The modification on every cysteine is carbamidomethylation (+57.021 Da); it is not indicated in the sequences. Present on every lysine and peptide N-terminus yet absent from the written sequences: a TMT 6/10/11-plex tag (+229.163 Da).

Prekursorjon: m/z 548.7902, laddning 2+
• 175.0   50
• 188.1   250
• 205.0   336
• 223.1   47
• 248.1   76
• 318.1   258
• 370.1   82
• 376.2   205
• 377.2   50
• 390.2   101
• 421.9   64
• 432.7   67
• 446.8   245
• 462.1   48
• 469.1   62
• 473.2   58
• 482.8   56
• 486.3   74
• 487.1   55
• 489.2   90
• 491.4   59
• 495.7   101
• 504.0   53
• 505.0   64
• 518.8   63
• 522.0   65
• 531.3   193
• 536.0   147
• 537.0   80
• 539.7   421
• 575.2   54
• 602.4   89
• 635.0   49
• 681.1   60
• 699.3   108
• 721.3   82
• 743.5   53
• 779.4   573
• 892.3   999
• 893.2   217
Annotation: y1 205.0, y2 318.1, y4 522.0, b2 462.1, b3 575.2, b5 779.4, b6 892.3, precursor-18^2 539.7, b6 13C 893.2
Suggested sequence: MTLGM[+15.9949]IW 0.75; alternatively M[+15.9949]TLGMIW 0.20
The site of the modification is ambiguous.
Neutral mass: 1095.566 Da

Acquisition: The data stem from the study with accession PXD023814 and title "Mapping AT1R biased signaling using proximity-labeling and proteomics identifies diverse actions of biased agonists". The sample comes from Homo sapiens. The proteins were cleaved with trypsin. Fragmentation | CID. Fragments were measured at unit resolution, so match them within 0.5 m/z.